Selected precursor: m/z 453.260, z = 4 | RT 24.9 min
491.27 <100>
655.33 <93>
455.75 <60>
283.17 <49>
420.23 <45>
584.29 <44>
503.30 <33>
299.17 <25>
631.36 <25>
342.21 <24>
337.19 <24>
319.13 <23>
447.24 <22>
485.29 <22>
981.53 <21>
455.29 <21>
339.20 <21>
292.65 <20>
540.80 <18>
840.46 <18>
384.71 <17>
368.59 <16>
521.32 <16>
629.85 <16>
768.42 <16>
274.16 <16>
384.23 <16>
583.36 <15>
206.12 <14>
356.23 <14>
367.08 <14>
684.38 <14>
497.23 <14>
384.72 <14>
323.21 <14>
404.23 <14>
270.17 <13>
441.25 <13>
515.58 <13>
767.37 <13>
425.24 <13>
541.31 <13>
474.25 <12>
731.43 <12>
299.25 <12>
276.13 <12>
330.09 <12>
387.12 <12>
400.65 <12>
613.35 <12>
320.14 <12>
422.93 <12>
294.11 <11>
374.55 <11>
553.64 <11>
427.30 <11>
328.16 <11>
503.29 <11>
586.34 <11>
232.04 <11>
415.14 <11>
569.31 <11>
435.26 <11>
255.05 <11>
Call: FQKVVAGVAAALAHKYH
Est. probability: 99%
Modifications: none; Formula: C85H132N24O20; Monoisotopic mass: 1809.0050 Da; Share of listed intensity explained: 46%; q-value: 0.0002; Protein match: Beta-globin (Hbb-bs, A8DUK4); Taxon: Mus musculus; Observed mass: 1809.011 Da; Order not fixed by the main ion series: F1-Q2, V5-A6, K15-H17
Identified fragments: b2 = 276.13, y4++ = 292.65, y5++ = 328.16, QKV internal = 356.23, y6++ = 384.71, b3 = 404.23, y7++ = 420.23, y3 = 447.24, QKVV internal = 455.29, y8++ = 455.75, b4-H2O = 485.29, y9++ = 491.27, b4 = 503.30, y10++ = 540.80, y11++ = 569.31, y4 = 584.29, y5 = 655.33, y6 = 768.42, y9 = 981.53

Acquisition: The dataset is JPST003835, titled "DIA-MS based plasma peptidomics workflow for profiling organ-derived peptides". Biological source: Mus musculus. Sample details: material: kidney; extract: endogenous peptide extract. Sample preparation did not include digestion with a protease. The mass spectrometer was timsTOF HT.